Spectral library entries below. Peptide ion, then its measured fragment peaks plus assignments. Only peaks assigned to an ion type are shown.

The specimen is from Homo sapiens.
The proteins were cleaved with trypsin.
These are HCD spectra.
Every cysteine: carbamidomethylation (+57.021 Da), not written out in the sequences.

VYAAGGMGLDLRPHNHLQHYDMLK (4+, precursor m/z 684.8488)
1202.107 | 4 "y21++"; 1166.588 | 15 "y20++"; 1138.076 | 4 "y19++";
1109.556 | 6 "y18++"; 1047.537 | 6 "y8+"; 1044.043 | 22 "y17++";
1035.533 | 6 "y17-NH3++"; 1015.534 | 4 "y16++"; 958.990 | 10 "y15++";
934.454 | 6 "y7+"; 917.429 | 4 "b10-H2O+"; 901.475 | 22 "y14++";
825.420 | 20 "y22+++"; 806.392 | 8 "y6+"; 801.740 | 24 "y21+++";
778.061 | 25 "y20+++"; 767.383 | 4 "y12++ M+1"; 766.881 | 4 "y12++";
759.053 | 8 "y19+++"; 696.364 | 6 "y17+++"; 669.332 | 6 "y5+";
601.319 | 5 "y14+++"; 592.802 | 4 "y9++"; 506.270 | 5 "y4+";
391.241 | 13 "y3+"; 334.179 | 21 "b3+"; 263.141 | 54 "b2+";
260.199 | 7 "y2+"; 257.127 | 6 "int. AAGG"; 235.146 | 100 "a2+";
235.111 | 12 "int. YA"; 207.115 | 13 "int. YA-CO"; 186.089 | 5 "int. AGG";
147.114 | 15 "y1+"; 143.083 | 10 "int. AA"; 136.077 | 95 "imm(Y)";
130.088 | 8 "y1-NH3+"; 129.104 | 8 "y1-H2O+"; 115.088 | 10 "int. AA-CO";
110.073 | 4 "imm(H)"
Conf.: 99%

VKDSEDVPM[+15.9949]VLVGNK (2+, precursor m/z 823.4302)
457.248 | 13 "int. PM[+15.9949]VL"; 447.135 | 10 "int. DSED"; 417.246 | 23 "y4+";
400.223 | 4 "y4-NH3+"; 344.164 | 16 "int. VPM[+15.9949]"; 343.198 | 15 "b3+";
332.110 | 4 "int. DSE"; 325.187 | 5 "b3-H2O+"; 318.177 | 30 "y3+";
301.152 | 4 "y3-NH3+"; 261.156 | 10 "y2+"; 244.129 | 9 "y2-NH3+";
228.171 | 13 "b2+"; 147.113 | 12 "y1+"; 130.086 | 5 "y1-NH3+";
129.102 | 100 "y1-H2O+"
Conf.: 99%

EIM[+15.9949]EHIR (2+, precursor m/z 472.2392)
751.352 | 3 "b6-H2O+"; 701.345 | 28 "y5+"; 638.262 | 12 "b5-H2O+";
637.346 | 97 "y5-CH4SO+"; 554.308 | 74 "y4+"; 536.297 | 23 "y4-H2O+";
463.235 | 14 "precursor-H2O++"; 425.264 | 100 "y3+"; 408.241 | 10 "y3-NH3+";
372.164 | 41 "b3-H2O+"; 351.177 | 4 "y5++"; 319.176 | 12 "y5-CH4SO++";
288.205 | 88 "y2+"; 277.087 | 10 "int. M[+15.9949]E"; 271.178 | 3 "y2-NH3+";
267.110 | 5 "int. EH"; 259.077 | 5 "int. M[+15.9949]E-H2O"; 251.151 | 3 "int. HI";
249.099 | 12 "int. EH-H2O"; 225.125 | 13 "b2-H2O+"; 215.140 | 71 "a2+";
175.120 | 91 "y1+"; 158.094 | 9 "y1-NH3+"; 157.109 | 4 "y1-H2O+";
110.072 | 36 "imm(H)"
Conf.: 99%

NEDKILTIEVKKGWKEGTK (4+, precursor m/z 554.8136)
1061.610 | 8 "y9+"; 933.516 | 28 "y8+"; 915.506 | 7 "y8-H2O+";
866.016 | 9 "y15++ M+1"; 865.516 | 7 "y15++"; 814.432 | 7 "b7+";
808.972 | 12 "y14++"; 805.421 | 37 "y7+"; 787.415 | 8 "y7-H2O+";
752.931 | 22 "y13++ M+1"; 752.429 | 21 "y13++"; 743.425 | 6 "y13-H2O++";
701.907 | 20 "y12++"; 645.866 | 23 "y11++ M+1"; 645.365 | 23 "y11++";
636.360 | 29 "y11-H2O++"; 600.296 | 19 "b5+"; 583.269 | 10 "b5-NH3+";
580.844 | 21 "y10++"; 572.326 | 6 "y10-NH3++"; 562.320 | 9 "y5+";
531.309 | 14 "y9++"; 522.301 | 7 "y9-H2O++"; 487.211 | 6 "b4+";
470.189 | 15 "b4-NH3+"; 434.225 | 13 "y4+"; 416.214 | 8 "y4-H2O+";
359.119 | 9 "b3+"; 357.214 | 8 "int. DKI"; 344.181 | 10 "int. TIE";
305.182 | 19 "y3+"; 257.197 | 7 "int. KK"; 244.129 | 13 "int. DK";
244.092 | 10 "b2+"; 243.134 | 16 "int. IE"; 228.171 | 10 "int. VK";
226.083 | 11 "b2-H2O+"; 216.098 | 14 "a2+"; 215.139 | 26 "int. LT";
197.129 | 7 "int. LT-H2O"; 187.144 | 28 "int. LT-CO"; 147.113 | 11 "y1+";
130.086 | 9 "y1-NH3+"; 129.102 | 100 "y1-H2O+"
Conf.: 99%